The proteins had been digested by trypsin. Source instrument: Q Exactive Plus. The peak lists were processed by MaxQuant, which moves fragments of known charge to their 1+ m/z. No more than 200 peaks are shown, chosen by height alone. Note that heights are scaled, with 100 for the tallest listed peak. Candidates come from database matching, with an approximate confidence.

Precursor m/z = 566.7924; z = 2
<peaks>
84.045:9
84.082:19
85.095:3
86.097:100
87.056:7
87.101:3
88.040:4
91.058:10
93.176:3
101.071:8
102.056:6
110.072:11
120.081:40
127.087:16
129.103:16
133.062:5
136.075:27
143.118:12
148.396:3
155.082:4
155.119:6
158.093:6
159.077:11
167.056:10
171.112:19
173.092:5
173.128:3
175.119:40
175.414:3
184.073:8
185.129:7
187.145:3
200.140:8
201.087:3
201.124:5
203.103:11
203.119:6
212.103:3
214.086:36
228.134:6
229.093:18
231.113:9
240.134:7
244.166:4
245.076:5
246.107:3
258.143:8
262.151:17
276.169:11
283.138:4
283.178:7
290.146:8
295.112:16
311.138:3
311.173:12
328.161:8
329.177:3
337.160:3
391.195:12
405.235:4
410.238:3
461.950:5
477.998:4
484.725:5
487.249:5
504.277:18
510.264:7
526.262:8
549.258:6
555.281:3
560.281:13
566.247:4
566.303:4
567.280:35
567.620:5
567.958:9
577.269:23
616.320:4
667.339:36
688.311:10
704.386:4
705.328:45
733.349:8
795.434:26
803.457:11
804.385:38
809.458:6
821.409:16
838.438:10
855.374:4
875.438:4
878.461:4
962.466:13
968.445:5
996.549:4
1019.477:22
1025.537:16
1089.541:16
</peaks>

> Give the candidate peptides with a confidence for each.
LGSAVQWTDR
Conf.: 99%

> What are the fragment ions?
m/z 175.119: y1
m/z 290.146: y2
m/z 391.195: y3
m/z 577.269: y4
m/z 705.328: y5
m/z 804.385: y6
m/z 875.438: y7
m/z 962.466: y8
m/z 1019.477: y9
m/z 171.112: b2
m/z 258.143: b3
m/z 329.177: b4
m/z 158.093: y1-NH3
m/z 688.311: y5-NH3
m/z 240.134: b3-H2O
m/z 311.173: b4-H2O
m/z 410.238: b5-H2O
m/z 143.118: a2
m/z 84.045: imm(Q-NH3)
m/z 86.097: imm(L/I)
m/z 88.040: imm(D)
m/z 101.071: imm(Q)
m/z 87.101: imm(L/I) M+1

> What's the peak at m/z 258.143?
m/z 258.143 represents b3, namely the first 3 residues (LGS), charge 1+.